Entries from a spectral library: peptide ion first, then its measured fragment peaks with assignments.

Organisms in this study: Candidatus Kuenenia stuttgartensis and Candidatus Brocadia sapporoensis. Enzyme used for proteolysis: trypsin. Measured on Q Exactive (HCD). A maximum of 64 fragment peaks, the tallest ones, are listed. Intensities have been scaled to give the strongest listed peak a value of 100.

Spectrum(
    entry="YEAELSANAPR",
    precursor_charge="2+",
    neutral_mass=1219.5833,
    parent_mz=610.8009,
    mass_to_charge=[85.012,86.097,87.056,88.040,91.058,101.072,102.056,103.022,104.054,110.072,120.082,129.103,130.087,136.076,141.103,147.113,149.010,155.082,155.119,157.134,158.094,167.056,173.093,175.120,178.054,183.114,185.129,200.140,201.088,201.125,202.086,221.085,221.129,228.136,232.141,237.123,239.096,246.181,249.125,249.161,255.146,265.119,272.174,285.011,293.114,299.063,322.188,355.071,364.153,373.081,415.039,418.997,528.297,592.271,615.324,728.408,748.325,821.399,857.446,892.463,928.488,970.412,975.455,993.503],
    ab=[6,77,8,6,5,12,16,6,6,41,23,75,20,100,7,35,5,5,5,15,6,9,8,20,6,7,8,41,9,12,6,7,21,10,6,6,27,22,5,6,11,37,7,21,33,19,16,74,7,5,7,8,7,6,26,19,6,5,9,7,27,5,25,15],
    ion=["","immonium L/I","immonium N","","","","immonium E","","","","","","","immonium Y","","","","","","","y1-NH3","","","y1","","","","","","","","","","","","","","","","","y2-NH3","a2","y2","","b2","","","","b3","","","","y5","","y6","y7","","","y8","","y9","","",""]
)
Confidence in the match: very strong, 99%